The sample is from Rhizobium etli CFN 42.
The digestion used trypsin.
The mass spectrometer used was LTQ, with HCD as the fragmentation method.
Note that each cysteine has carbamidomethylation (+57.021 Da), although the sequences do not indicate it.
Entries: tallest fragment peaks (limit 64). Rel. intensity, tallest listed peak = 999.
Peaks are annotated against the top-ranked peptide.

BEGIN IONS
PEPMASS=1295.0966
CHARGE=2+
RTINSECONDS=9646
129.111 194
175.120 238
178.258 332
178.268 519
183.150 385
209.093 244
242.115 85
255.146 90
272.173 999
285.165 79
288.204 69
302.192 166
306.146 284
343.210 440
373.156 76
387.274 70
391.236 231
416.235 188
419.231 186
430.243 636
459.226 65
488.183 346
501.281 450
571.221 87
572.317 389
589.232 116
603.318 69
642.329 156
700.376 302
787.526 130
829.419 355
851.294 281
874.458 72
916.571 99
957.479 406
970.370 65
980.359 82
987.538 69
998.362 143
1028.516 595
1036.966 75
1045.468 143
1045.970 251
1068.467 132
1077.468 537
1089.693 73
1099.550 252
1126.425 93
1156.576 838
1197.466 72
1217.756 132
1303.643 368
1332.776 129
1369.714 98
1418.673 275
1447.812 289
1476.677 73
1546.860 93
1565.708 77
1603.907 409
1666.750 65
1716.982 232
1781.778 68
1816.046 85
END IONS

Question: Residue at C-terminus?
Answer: Arginine, symbol R.

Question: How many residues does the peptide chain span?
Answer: 25 residues long.

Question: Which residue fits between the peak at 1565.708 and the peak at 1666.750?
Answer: Observed 101.042, residue mass 101.048, matched to threonine (T).

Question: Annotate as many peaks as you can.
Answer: 272.173 (y2); 1156.576 (y12); 430.243 (y4); 1028.516 (y10); 1077.468 (y21^2); 501.281 (y5); 343.210 (y3); 957.479 (y9); 572.317 (y6); 1303.643 (y13); 829.419 (y8); 488.183 (int PSGMD); 700.376 (y7); 306.146 (b3-17); 1418.673 (y14); 1099.550 (y11); 1045.970 (y21-64^2 M+1); 209.093 (b2-17); 175.120 (y1); 419.231 (b4-17); 1045.468 (y21-64^2); 1068.467 (y21-18^2); 589.232 (int PSGMDT); 255.146 (y2-17); 242.115 (int PSG); 1565.708 (y15); 373.156 (int PSGM); 603.318 (b6-17); 1781.778 (y17); 1666.750 (y16)

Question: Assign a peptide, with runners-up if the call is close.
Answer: QPPLPSGMDTM(+15.99)DFGAAQEQAASAPR
How sure: near certain